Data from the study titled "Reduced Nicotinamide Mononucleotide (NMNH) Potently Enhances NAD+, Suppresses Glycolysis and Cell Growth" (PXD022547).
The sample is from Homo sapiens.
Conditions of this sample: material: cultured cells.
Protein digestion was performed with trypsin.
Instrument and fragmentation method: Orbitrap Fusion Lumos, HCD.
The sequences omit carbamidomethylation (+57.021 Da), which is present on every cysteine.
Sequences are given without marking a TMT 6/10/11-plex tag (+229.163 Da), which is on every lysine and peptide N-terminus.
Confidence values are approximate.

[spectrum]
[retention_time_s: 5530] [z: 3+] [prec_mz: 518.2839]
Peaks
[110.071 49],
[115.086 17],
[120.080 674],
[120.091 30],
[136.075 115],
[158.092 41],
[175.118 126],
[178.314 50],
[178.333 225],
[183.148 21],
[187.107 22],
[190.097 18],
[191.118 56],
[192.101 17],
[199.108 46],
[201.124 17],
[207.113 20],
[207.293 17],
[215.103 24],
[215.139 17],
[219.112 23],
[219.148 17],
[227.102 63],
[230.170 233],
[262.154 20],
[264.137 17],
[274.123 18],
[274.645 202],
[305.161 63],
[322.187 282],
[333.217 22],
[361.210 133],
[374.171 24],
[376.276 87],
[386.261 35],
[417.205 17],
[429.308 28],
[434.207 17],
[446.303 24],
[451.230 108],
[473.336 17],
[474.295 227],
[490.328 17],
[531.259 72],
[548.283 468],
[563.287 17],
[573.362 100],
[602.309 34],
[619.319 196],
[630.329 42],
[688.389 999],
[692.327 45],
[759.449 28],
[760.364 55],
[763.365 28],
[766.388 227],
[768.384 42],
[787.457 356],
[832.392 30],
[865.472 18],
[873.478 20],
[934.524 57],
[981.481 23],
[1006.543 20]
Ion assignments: y1 +R 175.118, y2 +F 322.187, y3 +E 451.230, y4 +P 548.283, y4^2 274.645, y5 +A 619.319, y6 +F 766.388, b1 +M 361.210, b2 +L 474.295, b3 +V 573.362, b4 +D 688.389, b5 +V 787.457, b6 +F 934.524, y1-NH3 158.092, y2-NH3 305.161, y3-NH3 434.207, y4-NH3 531.259, a1 333.217, a2 446.303, int(VD-CO) 187.107, int(FA-CO) 191.118, int(PE-CO) 199.108, int(VD) 215.103, int(FA) 219.112, int(PE) 227.102, int(PEF) 374.171, imm F 120.080, intact tag 230.170
Top candidate: MLVDVFAPEFR
Confidence in the match: 0.99
Formula: C70[13C]4H114N15[15N]O18S | Monoisotopic mass: 1551.8322 Da | Precursor error: -1.5 ppm | Bonds covered: 10 of 10 | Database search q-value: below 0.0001 | Organism: Homo sapiens | Order taken from the database: none